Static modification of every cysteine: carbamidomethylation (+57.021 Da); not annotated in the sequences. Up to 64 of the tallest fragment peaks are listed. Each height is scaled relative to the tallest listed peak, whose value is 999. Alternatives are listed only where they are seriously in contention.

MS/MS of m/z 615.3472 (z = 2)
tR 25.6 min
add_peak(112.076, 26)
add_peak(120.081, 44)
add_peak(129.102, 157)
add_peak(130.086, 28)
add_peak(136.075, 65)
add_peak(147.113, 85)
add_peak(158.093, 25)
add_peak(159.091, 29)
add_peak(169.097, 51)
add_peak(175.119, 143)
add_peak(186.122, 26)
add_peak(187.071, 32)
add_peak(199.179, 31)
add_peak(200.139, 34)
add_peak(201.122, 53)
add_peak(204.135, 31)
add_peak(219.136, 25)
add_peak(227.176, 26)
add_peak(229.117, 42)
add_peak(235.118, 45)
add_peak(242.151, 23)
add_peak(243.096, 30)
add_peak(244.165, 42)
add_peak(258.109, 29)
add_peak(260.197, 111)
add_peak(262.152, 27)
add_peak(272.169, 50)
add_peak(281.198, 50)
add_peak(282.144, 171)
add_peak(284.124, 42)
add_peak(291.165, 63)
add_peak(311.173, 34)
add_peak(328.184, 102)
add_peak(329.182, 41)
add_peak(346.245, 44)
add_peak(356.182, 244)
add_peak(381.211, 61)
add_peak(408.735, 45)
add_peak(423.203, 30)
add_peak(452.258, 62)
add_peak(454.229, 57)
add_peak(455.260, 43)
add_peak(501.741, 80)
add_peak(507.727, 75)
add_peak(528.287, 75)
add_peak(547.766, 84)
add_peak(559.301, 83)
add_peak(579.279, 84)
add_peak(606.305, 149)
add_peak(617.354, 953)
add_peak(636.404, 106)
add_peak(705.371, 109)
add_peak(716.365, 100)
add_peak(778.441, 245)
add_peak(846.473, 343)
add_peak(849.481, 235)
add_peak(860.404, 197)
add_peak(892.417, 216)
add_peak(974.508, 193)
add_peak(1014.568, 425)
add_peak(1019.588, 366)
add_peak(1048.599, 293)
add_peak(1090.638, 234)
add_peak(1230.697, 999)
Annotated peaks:
147.113: y1 +K
346.245: y3 +AK
778.441: y7
849.481: y8 +A
1019.588: y10 +AV
1090.638: y11 +A
282.144: b3 +(+42.01)-PAA
381.211: b4 +V
129.102: y1-18
130.086: y1-17
112.076: a1
120.081: immonium F
Candidates, best first:
* (+42.01)-PAAVAFGDIAKK: 99%
Modified residues: acetylation on the N-terminus | Monoisotopic mass: 1228.6816 Da | Precursor mass error: -1.4 ppm | Share of listed intensity explained: 21% | Bond coverage: 7 of 11 | Residues the ladder does not order: F6-I9, A10-K11

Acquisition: Sampled organism(s): Chlamydomonas reinhardtii. Recorded for this sample: material: cells, membrane-enriched pellet; treatment: UV-B; time: 16 h; medium: High Salt Medium. Protease used: trypsin. Acquisition instrument: Q Exactive HF.